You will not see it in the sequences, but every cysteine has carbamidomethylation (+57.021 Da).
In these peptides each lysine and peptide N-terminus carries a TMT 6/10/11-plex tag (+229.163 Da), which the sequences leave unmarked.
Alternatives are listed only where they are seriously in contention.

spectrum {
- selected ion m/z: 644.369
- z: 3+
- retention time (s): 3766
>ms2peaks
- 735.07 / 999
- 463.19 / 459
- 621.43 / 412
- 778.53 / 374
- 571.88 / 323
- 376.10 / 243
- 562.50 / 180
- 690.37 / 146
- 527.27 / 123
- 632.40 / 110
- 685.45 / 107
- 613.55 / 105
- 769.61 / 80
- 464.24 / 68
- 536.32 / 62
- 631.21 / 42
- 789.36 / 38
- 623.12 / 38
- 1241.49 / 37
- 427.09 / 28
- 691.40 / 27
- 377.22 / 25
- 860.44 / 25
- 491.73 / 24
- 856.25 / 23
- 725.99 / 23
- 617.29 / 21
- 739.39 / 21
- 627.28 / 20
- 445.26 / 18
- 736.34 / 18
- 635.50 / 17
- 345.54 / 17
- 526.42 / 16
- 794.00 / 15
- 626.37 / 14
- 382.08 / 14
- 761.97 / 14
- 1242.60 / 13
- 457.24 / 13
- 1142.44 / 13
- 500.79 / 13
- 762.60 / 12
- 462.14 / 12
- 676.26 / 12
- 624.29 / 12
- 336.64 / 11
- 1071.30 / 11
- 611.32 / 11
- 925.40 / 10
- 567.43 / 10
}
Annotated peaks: 376.10 -> y1+ +K; 463.19 -> y2+ +S; 690.37 -> y4+ +QV; 789.36 -> y5+ +V; 860.44 -> y6+ +A; 631.21 -> b4+; 856.25 -> b7+ +PGA; 536.32 -> b10++ +GSA; 1142.44 -> b11+ +A; 571.88 -> b11++; 1241.49 -> b12+ +V; 621.43 -> b12++; 685.45 -> b13++ +Q; 735.07 -> b14++ +V; 778.53 -> b15++ +S; 491.73 -> b9-H2O++; 527.27 -> b10-H2O++; 725.99 -> b14-H2O++; 769.61 -> b15-H2O++; 562.50 -> b11-H2O++ or y3+; 377.22 -> y1+ M+1; 464.24 -> y2+ M+1; 691.40 -> y4+ M+1; 1242.60 -> b12+ M+1
Peptide call: SLSNPGAGSAAVQVSK - 99%
Chemical formula: C77[13C]8H145N21[15N]2O27
Protein: Chymotrypsin-like elastase family member 2A (Cela2a, P05208)
Protein positions: 91-106
Organism: Mus musculus
Measured neutral mass: 1930.085 Da
Termini: one end was not made by the enzyme
Order taken from the database: S1-N4, P5-A7, G8-A10

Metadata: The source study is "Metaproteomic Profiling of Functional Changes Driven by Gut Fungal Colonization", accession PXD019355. The material is from Mus musculus. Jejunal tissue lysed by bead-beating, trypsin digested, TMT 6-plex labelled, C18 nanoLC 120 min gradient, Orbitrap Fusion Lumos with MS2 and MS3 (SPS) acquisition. The sample: material: jejunal tissue. Enzyme: trypsin. Mass spectrometer: Orbitrap Fusion Lumos. Fragmentation method: CID. Fragment tolerance: 0.5 m/z.